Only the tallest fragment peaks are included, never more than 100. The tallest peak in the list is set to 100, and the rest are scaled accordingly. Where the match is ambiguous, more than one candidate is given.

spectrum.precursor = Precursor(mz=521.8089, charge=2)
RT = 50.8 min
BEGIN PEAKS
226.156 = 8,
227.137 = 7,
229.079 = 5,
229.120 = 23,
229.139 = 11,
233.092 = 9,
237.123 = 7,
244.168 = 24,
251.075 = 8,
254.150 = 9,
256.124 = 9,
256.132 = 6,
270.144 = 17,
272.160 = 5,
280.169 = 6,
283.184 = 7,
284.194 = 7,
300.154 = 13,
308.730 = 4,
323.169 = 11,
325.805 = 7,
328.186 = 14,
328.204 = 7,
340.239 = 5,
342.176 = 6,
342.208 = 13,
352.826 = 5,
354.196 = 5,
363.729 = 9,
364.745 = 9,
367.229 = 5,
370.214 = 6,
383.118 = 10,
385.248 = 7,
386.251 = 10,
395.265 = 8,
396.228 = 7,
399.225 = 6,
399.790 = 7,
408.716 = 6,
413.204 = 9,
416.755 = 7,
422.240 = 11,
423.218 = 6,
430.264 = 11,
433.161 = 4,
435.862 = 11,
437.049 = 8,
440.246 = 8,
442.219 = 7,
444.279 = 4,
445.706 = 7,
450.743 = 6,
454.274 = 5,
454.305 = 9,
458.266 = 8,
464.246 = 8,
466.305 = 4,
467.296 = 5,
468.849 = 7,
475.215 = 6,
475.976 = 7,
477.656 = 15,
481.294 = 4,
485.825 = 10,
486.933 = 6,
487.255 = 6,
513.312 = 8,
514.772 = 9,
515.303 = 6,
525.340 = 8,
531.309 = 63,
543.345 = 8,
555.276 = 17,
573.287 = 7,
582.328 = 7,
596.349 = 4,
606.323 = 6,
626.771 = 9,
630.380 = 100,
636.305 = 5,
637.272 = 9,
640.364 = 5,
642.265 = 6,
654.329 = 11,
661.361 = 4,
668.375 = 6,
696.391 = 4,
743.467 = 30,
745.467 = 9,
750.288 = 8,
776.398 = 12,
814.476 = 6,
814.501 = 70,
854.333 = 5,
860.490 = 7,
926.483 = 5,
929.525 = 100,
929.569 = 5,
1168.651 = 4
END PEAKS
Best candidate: IDALVSSLPK (0.99)
Elemental formula: C47H83N11O15 | Mass error: -3.6 ppm | Intensity explained: 43% | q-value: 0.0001 | Protein match: UDP-glucose ceramide glucosyltransferase-like 1 (UGGT2, A0AAA9RVW3) | Protein's organism: Bos taurus | Measured neutral mass: 1041.603 Da | Order not shown by the fragments: S7-L8, P9-K10
Interpreted peaks: 226.16 (y2-H2O); 227.14 (y2-NH3); 229.12 (b2); 244.17 (y2); 272.16 (a3); 284.19 (internal ALV); 300.15 (b3); 363.73 (y7-NH3++); 399.23 (internal DALV); 444.28 (y4); 513.31 (y5-H2O); 531.31 (y5); 630.38 (y6); 668.38 (b7-H2O); 743.47 (y7); 814.50 (y8); 929.53 (y9)

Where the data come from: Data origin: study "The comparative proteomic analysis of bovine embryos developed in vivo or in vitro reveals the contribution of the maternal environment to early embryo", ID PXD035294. The sample under study is from Bos taurus. The digest was prepared with trypsin. Instrument: timsTOF.